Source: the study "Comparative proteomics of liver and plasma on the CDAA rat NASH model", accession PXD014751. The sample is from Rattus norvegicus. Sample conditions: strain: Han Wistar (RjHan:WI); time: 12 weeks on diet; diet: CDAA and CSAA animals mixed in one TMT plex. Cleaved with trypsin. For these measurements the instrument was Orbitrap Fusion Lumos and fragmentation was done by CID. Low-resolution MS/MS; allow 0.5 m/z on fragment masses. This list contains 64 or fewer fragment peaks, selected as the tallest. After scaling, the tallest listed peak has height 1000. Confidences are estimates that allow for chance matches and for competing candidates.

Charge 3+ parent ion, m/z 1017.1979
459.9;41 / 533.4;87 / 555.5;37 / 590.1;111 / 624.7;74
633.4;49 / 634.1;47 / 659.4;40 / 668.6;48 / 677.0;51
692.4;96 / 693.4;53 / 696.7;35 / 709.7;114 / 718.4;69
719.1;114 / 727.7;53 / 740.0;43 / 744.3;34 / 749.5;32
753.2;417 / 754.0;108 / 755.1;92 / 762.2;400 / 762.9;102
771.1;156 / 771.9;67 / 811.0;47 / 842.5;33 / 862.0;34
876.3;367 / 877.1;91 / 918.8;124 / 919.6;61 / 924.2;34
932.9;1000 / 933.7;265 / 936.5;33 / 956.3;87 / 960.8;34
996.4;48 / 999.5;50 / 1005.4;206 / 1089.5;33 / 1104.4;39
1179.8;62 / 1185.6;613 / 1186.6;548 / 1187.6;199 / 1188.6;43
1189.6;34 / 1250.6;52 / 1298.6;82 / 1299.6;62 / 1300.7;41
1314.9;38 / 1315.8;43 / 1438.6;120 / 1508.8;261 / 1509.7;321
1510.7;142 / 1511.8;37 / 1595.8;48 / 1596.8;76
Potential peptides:
* (+229.16)-VILHPEFLSSTSPLLPMDYEEFVR(+0.98) (15%)
* (+229.16)-VILHPEFLSSTSPLLPMDYEEFVR picked at isotope +1 (15%)
The extra dalton could be deamidation or an isotope peak.
Neutral mass: 3048.572 Da
Fragment annotation, assuming the first:
459.9;41 b6(2+) / 533.4;87 b7(2+) or y4-18 / 555.5;37 b3 / 590.1;111 b8(2+) / 624.7;74 n/a
633.4;49 b9(2+) / 634.1;47 n/a / 659.4;40 n/a / 668.6;48 n/a / 677.0;51 b10(2+)
692.4;96 b4 / 693.4;53 b4 isotope / 696.7;35 n/a / 709.7;114 n/a / 718.4;69 n/a
719.1;114 n/a / 727.7;53 b11(2+) / 740.0;43 n/a / 744.3;34 n/a / 749.5;32 n/a
753.2;417 n/a / 754.0;108 n/a / 755.1;92 n/a / 762.2;400 b12-18(2+) / 762.9;102 n/a
771.1;156 b12(2+) / 771.9;67 n/a / 811.0;47 n/a / 842.5;33 n/a / 862.0;34 n/a
876.3;367 b14(2+) / 877.1;91 n/a / 918.8;124 b6 / 919.6;61 b6 isotope / 924.2;34 n/a
932.9;1000 b15(2+) / 933.7;265 n/a / 936.5;33 y16(2+) / 956.3;87 n/a / 960.8;34 n/a
996.4;48 n/a / 999.5;50 n/a / 1005.4;206 n/a / 1089.5;33 y8 / 1104.4;39 b18(2+)
1179.8;62 y20(2+) / 1185.6;613 b19(2+) / 1186.6;548 n/a / 1187.6;199 n/a / 1188.6;43 n/a
1189.6;34 n/a / 1250.6;52 n/a / 1298.6;82 n/a / 1299.6;62 n/a / 1300.7;41 n/a
1314.9;38 b21(2+) / 1315.8;43 n/a / 1438.6;120 n/a / 1508.8;261 n/a / 1509.7;321 y12
1510.7;142 y12 isotope / 1511.8;37 n/a / 1595.8;48 n/a / 1596.8;76 y13